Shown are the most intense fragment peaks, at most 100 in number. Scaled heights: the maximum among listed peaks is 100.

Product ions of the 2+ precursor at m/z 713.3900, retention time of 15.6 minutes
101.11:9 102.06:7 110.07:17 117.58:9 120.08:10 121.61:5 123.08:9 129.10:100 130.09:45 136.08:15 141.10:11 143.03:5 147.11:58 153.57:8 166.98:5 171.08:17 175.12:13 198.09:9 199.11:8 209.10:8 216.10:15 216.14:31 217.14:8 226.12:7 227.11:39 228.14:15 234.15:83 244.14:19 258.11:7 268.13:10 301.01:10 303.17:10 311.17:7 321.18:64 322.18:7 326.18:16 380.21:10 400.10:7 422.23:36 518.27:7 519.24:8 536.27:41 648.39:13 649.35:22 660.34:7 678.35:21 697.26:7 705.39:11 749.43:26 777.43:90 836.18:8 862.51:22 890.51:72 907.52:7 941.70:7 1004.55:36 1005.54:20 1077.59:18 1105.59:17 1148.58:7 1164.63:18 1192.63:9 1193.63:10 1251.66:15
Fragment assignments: 129.10 is y1-H2O; 777.43 is b7; 234.15 is y2; 890.51 is b8; 321.18 is y3; 147.11 is y1; 130.09 is y1-NH3; 536.27 is y5; 227.11 is b2-NH3; 422.23 is y4; 1004.55 is b9; 216.14 is y2-H2O; 749.43 is a7; 649.35 is y6; 862.51 is a8; 678.35 is b6; 244.14 is b2; 1164.63 is y11-H2O; 326.18 is b3-NH3; 216.10 is internal NT; 228.14 is internal IN; 120.08 is Imm-F; 380.21 is b7-H2O 2+; 1193.63 is b11 iso1; 303.17 is y3-H2O; 1192.63 is b11; 198.09 is internal NT-H2O; 101.11 is Imm-K; 519.24 is y5-NH3; 217.14 is y2-H2O iso1; 660.34 is b6-H2O
Best hit: SRVFSTVINTSSK
Match confidence: 99%
Modified residues: none | Formula: C61H104N18O21 | Calculated mass: 1424.7623 Da | Mass error: +2.2 ppm | Share of listed intensity explained: 74% | Bond coverage: 8 of 12 | Protein: Lipoprotein (NITMOv2_0584, A0A0K2G7W4) | Location: 136-148 | Taxon: Nitrospira moscoviensis | Measured neutral mass: 1424.765 Da | Residues whose order the peaks leave open: S1-R2, V3-T6

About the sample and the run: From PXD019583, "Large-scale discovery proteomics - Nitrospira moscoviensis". Sample origin: Nitrospira moscoviensis. Recorded for this sample: strain: M-1; genome: NZ_CP011801.1; material: cells; medium: NOB mineral salts medium with nitrite; setting: membrane bioreactor, steady state; extract: membrane protein fraction (DDM solubilised). Digestion of the proteins employed trypsin. The instrument used was Q Exactive.